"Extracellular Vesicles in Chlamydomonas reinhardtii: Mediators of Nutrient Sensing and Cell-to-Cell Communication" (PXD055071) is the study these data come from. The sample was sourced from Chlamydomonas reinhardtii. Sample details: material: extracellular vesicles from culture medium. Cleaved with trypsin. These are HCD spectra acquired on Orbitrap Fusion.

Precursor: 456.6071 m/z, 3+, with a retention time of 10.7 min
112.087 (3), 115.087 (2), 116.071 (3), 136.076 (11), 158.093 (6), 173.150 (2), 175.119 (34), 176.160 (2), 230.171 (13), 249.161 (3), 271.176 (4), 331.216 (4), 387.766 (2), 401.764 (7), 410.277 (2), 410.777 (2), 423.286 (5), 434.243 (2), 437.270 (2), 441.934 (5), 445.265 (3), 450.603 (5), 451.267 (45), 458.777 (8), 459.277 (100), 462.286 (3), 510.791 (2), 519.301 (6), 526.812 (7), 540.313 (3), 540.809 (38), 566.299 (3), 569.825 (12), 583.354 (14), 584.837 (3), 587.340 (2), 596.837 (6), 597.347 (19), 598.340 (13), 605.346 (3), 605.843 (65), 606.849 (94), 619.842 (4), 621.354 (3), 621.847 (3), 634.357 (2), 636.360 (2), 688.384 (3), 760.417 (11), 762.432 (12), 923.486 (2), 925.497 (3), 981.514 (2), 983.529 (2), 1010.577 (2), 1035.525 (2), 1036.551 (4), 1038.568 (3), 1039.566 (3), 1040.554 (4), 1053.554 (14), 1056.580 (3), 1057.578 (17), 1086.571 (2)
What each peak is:
175.119	y1
451.267	y3
566.299	y4
519.301	y6²⁺
331.216	b1
445.265	b2
401.764	b3²⁺
459.277	b4²⁺
540.809	b5²⁺
597.347	b6²⁺
158.093	y1-NH3
271.176	y2-NH3
434.243	y3-NH3
510.791	y6-NH3²⁺
450.603	precursor-H2O³⁺
587.340	internal NK(+229.16)D
636.360	internal K(+229.16)DY
112.087	imm. R-NH3
136.076	imm. Y
230.171	whole tag
Matches:
  (+229.16)-TNK(+229.16)DYLR, probability 99%
PTMs: a TMT 6/10/11-plex tag on the N-terminus and a TMT 6/10/11-plex tag on K3
Calculated mass: 1366.7974 Da
Mass error: +1.5 ppm
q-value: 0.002
Measured neutral mass: 1366.799 Da
Specificity: one end was not made by the enzyme
Residues whose order the peaks leave open: none